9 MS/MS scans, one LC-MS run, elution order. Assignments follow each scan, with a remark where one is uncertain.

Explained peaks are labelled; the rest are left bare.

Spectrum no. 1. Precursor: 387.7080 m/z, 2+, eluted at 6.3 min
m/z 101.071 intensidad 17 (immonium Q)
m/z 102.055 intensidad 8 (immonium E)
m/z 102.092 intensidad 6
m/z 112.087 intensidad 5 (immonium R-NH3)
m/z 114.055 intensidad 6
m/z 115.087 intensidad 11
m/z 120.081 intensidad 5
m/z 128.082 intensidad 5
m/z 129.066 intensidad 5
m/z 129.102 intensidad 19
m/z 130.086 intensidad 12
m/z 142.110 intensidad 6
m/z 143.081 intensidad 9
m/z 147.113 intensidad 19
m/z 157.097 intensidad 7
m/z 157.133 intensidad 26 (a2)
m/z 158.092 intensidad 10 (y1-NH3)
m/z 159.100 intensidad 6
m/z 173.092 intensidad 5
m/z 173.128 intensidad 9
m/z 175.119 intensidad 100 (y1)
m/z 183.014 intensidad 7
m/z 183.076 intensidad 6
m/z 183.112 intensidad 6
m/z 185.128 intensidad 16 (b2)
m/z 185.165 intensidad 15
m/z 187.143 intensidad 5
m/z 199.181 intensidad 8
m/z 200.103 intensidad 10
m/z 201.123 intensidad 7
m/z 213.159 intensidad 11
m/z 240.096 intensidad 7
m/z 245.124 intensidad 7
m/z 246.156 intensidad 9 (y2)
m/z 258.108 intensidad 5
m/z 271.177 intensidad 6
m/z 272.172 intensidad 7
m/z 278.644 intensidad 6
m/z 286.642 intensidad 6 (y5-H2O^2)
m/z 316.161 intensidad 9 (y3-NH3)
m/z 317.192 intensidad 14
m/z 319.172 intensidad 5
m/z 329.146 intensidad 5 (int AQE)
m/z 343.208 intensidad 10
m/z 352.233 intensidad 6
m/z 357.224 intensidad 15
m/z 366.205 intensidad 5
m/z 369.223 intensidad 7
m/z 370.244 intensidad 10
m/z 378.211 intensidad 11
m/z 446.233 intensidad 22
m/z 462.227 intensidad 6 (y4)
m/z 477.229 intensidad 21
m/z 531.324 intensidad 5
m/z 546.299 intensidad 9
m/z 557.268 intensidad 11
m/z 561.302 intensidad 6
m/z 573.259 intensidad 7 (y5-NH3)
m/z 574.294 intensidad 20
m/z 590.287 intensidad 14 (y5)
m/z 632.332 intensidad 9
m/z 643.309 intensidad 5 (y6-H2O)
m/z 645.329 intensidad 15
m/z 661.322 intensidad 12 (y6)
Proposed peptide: LAQESAR
ID confidence: 85%

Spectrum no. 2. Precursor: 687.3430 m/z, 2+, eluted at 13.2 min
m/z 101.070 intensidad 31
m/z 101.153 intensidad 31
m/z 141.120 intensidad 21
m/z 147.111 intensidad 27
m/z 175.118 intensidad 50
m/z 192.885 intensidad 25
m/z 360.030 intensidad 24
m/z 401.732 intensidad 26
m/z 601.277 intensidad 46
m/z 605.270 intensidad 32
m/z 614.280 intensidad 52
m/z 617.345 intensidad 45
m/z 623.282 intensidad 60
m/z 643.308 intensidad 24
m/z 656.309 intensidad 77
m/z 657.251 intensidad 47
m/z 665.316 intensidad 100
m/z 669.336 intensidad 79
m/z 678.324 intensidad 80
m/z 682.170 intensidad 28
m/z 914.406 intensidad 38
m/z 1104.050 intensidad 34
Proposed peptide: no peptide assigned

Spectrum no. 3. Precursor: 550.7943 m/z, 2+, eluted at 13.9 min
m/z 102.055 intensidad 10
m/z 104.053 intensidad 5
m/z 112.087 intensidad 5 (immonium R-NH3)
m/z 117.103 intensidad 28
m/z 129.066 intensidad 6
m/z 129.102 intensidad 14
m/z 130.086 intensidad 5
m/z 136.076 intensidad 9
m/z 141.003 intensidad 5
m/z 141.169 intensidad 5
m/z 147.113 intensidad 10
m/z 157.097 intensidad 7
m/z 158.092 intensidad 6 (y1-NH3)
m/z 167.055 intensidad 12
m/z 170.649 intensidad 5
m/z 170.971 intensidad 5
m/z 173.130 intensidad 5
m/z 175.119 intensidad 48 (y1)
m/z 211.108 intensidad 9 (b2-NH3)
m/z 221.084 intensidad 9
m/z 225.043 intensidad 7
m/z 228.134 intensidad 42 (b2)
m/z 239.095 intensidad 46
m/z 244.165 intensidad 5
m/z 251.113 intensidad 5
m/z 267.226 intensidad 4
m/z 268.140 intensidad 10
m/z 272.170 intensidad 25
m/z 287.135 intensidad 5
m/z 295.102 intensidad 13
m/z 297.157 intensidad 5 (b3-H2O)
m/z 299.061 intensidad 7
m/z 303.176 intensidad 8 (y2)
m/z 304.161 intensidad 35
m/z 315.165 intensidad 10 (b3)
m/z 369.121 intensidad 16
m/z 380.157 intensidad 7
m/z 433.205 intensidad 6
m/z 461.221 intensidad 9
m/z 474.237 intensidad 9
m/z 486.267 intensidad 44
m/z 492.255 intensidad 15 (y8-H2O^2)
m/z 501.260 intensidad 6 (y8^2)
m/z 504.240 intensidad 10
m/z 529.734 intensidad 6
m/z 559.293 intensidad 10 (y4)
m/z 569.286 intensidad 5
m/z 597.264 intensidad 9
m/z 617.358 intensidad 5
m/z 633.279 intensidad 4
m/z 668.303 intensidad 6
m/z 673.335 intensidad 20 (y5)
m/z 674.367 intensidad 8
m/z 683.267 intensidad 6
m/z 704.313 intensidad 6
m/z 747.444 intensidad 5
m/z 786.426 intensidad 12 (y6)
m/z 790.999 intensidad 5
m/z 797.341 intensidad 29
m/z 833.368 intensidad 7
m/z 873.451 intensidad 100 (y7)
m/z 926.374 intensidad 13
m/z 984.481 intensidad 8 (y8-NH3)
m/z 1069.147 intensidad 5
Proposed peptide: VQSLNQQQR
ID confidence: 99%

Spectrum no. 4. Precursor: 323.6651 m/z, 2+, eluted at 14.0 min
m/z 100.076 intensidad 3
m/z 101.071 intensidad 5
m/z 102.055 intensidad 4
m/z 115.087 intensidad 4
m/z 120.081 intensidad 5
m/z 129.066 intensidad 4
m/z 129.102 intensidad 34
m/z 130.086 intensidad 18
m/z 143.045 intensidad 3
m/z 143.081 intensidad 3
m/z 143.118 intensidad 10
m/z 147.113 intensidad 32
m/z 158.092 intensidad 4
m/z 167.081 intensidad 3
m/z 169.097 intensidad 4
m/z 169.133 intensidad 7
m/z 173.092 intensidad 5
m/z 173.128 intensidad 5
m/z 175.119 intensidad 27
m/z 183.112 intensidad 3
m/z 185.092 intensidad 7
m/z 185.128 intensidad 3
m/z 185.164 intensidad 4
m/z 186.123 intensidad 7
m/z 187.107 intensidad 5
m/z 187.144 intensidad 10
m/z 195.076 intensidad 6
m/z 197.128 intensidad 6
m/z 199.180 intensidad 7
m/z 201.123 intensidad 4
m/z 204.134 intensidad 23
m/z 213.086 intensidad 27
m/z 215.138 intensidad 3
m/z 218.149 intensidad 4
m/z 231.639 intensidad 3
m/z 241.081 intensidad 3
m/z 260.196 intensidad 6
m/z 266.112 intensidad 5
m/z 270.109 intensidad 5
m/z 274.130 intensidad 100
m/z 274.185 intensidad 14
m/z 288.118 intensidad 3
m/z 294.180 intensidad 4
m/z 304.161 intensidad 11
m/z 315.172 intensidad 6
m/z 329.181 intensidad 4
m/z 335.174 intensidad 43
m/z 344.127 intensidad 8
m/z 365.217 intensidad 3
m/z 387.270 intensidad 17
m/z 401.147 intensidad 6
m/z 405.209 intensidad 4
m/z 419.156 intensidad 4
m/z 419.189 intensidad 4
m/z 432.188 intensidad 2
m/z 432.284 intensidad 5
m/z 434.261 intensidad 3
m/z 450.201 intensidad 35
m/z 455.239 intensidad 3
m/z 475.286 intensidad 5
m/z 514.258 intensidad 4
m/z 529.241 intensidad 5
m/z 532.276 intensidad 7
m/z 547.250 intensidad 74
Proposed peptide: unassigned

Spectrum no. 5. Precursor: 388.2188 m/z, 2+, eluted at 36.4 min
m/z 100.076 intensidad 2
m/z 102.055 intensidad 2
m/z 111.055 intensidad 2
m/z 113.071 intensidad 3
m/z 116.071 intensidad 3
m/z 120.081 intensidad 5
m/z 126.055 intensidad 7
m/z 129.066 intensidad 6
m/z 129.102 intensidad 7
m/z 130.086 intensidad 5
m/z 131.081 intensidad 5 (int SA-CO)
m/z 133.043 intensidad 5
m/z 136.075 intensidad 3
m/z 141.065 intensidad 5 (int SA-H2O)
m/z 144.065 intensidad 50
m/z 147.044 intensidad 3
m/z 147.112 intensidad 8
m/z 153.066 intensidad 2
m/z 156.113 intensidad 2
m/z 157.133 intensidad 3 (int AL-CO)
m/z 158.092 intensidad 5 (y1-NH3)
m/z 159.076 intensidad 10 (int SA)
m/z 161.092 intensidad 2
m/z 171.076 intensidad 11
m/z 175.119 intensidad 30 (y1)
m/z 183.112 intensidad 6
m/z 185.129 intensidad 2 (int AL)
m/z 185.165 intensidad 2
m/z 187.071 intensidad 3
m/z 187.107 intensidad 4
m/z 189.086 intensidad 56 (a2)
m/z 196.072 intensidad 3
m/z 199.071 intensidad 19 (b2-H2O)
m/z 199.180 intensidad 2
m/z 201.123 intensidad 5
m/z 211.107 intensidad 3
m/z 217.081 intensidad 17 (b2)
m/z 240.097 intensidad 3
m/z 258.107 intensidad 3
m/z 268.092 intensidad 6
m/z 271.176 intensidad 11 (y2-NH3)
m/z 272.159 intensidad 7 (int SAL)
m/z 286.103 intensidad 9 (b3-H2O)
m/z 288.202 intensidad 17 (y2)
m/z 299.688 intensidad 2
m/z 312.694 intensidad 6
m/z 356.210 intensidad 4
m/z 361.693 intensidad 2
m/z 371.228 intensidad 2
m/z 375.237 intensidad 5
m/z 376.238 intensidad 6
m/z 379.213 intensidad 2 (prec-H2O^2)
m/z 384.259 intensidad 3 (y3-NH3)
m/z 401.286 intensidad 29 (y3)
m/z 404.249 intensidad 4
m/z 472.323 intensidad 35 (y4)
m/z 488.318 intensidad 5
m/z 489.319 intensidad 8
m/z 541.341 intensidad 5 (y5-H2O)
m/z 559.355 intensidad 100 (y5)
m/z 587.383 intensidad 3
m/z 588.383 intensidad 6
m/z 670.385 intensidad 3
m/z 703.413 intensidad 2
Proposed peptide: DTSALLR
ID confidence: 90%

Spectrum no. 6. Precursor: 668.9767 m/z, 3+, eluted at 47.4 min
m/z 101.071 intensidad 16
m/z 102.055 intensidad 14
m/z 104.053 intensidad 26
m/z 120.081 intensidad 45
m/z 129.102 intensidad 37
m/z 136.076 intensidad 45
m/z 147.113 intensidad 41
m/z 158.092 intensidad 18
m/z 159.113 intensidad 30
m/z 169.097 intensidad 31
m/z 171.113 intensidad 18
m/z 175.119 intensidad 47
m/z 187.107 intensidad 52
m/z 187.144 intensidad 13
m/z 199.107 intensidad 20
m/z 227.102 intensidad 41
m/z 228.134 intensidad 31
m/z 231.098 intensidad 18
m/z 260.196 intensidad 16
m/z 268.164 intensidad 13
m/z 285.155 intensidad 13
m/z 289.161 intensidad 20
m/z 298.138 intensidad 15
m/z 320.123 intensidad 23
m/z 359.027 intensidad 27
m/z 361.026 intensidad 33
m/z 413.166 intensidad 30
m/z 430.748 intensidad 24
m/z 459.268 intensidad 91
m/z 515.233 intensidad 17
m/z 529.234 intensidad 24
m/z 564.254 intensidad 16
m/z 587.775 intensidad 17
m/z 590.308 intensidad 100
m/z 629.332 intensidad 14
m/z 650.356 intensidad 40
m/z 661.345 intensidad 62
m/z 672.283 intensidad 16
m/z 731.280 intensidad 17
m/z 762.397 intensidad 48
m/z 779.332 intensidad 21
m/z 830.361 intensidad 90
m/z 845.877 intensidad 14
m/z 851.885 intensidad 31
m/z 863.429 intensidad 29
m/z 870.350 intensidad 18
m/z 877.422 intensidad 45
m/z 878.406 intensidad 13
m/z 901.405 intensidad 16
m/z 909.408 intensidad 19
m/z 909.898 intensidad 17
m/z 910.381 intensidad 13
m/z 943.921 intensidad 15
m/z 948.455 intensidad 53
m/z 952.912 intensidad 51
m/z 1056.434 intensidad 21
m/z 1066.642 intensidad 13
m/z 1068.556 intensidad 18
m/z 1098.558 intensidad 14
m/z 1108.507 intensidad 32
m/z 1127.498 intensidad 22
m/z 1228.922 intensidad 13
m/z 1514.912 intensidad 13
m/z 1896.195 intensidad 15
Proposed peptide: no confident match

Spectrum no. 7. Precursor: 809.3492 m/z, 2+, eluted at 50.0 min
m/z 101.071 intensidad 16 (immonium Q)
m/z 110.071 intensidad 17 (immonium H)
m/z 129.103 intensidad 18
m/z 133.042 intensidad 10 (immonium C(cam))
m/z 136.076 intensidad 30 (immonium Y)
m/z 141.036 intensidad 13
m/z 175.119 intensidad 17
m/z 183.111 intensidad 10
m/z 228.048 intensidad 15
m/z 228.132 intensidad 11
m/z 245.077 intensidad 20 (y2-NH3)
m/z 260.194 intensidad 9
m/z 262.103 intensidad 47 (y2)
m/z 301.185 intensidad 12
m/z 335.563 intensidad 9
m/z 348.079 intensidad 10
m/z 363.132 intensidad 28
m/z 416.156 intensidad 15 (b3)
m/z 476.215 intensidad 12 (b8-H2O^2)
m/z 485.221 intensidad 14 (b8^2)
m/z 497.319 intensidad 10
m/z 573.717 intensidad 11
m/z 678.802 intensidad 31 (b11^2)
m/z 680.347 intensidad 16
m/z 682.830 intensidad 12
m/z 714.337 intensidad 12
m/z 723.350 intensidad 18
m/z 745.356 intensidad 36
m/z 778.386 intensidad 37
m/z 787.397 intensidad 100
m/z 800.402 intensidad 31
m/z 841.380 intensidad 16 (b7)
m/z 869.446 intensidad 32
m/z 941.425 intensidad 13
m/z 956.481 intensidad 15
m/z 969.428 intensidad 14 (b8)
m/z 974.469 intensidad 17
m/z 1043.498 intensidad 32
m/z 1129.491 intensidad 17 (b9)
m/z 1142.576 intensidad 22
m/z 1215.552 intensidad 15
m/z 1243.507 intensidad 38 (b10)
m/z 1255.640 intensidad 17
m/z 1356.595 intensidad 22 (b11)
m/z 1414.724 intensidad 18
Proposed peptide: YDHPSLQQC[Carbamidomethyl]NINE
ID confidence: 70%

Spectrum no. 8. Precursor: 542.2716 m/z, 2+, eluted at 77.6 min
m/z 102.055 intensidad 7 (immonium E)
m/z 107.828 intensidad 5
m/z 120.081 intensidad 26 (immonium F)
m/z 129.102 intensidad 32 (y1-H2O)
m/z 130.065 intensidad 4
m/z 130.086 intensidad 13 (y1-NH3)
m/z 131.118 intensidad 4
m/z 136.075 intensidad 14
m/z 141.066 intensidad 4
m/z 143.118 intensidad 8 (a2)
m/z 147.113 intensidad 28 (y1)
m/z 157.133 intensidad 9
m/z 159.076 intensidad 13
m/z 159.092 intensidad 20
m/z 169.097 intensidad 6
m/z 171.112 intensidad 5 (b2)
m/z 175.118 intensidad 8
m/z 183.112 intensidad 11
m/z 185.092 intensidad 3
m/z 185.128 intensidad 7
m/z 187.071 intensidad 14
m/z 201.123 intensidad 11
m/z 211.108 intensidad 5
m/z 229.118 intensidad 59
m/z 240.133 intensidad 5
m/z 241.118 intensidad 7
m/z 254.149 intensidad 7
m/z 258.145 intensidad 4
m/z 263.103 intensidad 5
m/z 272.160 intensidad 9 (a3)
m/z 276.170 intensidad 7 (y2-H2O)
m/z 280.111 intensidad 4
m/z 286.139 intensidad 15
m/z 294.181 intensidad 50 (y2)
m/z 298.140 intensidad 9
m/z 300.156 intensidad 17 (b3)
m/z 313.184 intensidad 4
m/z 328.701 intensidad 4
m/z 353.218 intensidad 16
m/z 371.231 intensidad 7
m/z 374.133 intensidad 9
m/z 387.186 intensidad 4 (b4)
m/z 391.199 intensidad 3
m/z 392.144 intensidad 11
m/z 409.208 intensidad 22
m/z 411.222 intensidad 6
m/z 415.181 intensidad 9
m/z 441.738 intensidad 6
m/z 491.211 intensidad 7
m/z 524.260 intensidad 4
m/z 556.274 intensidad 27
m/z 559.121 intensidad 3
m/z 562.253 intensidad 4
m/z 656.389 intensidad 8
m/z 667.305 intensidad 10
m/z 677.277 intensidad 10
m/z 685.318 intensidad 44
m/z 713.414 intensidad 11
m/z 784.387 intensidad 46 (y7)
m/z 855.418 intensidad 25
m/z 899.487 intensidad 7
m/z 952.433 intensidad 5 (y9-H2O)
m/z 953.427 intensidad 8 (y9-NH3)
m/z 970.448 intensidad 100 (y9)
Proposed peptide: LGESQSSTFK
ID confidence: 75%

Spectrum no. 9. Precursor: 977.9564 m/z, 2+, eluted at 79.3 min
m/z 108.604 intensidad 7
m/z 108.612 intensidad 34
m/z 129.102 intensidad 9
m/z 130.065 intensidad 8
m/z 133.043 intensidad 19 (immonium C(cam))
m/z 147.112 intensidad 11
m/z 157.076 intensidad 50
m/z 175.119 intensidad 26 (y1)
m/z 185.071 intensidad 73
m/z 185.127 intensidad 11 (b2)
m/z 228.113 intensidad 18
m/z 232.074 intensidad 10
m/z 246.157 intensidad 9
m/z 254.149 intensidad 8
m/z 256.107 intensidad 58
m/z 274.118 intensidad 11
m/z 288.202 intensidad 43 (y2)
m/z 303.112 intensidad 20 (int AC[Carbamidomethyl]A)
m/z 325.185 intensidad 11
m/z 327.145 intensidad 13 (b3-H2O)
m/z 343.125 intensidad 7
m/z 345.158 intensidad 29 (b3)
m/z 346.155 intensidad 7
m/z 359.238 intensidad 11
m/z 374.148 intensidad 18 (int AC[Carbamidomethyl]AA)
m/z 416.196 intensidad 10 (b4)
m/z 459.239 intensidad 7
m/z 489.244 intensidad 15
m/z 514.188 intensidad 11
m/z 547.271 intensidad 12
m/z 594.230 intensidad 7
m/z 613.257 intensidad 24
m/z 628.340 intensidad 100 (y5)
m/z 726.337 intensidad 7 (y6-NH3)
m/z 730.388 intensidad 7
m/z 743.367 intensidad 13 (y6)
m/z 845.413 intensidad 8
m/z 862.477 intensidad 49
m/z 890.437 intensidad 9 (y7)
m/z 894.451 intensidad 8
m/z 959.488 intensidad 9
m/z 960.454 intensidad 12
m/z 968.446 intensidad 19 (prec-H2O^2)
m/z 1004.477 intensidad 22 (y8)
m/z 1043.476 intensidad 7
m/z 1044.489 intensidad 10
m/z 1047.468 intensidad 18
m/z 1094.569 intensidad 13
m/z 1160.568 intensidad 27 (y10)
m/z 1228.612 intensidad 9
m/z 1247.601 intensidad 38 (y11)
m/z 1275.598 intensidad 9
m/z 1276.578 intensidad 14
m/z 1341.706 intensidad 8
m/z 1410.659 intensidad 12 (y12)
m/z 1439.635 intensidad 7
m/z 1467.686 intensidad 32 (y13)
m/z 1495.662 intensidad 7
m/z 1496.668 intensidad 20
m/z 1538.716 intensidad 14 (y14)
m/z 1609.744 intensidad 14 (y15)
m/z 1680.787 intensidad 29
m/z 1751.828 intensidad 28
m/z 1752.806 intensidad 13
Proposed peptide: IAC[Carbamidomethyl]AAGYSGVNFDPQDLR picked at isotope +1
ID confidence: 90%

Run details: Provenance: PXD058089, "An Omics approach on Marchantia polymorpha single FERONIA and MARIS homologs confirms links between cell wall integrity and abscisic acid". Sampled organism(s): Marchantia polymorpha. Conditions of this sample: run type: fraction series; material: thallus with rhizoids; pooled conditions: Tak-1, Tak-2, Mpfer-1, Mpmri-1; extract: strong cation exchange fractionation; fraction: SCX fraction 5. Digestion of the proteins employed trypsin. Mass spectrometer: Q Exactive Plus. Fragmentation method: HCD.